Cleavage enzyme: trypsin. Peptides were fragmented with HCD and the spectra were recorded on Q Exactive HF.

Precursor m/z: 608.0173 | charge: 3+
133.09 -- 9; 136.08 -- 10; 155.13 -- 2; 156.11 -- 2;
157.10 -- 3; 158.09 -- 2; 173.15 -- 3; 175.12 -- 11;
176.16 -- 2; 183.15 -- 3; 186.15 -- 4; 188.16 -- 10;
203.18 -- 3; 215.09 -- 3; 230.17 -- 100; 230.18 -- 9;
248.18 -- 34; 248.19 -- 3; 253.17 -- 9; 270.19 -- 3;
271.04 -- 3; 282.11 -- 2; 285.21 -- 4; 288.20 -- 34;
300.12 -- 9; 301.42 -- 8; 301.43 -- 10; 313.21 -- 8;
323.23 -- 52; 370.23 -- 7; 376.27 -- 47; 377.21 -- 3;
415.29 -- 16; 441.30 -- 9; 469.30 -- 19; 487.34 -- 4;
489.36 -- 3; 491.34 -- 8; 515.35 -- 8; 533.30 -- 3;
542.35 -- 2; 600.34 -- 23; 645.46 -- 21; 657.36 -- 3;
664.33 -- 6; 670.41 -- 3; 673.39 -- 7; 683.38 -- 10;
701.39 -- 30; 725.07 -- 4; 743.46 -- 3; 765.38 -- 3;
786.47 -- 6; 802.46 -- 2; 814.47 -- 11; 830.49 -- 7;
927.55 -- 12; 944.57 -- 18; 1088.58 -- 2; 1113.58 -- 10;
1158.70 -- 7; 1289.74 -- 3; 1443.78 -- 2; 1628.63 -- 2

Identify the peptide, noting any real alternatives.
#1 (+229.16)-M(+15.99)GVMTLPSDLRK(+229.16) - 99%

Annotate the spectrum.
376.27 (y1), 645.46 (y3), 323.23 (y3++), 944.57 (y6), 1158.70 (y8), 1289.74 (y9), 377.21 (b1), 533.30 (b3), 664.33 (b4), 765.38 (b5), 515.35 (y2-NH3), 743.46 (y4-NH3), 830.49 (y5-NH3), 927.55 (y6-NH3), 370.23 (b2-CH4SO), 469.30 (b3-CH4SO), 600.34 (b4-CH4SO), 701.39 (b5-CH4SO), 814.47 (b6-CH4SO), 1113.58 (b9-CH4SO), 282.11 (internal PSD-H2O), 300.12 (internal PSD), 230.17 (tag ion)

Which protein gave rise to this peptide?
Liprin-alpha-2 (Ppfia2, Q8BSS9), residues 739 to 750 (other genes whose proteins hold it: 1).

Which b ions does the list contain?
b1, b3, b4 and b5.

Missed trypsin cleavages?
Yes; the enzyme missed 1, after R11.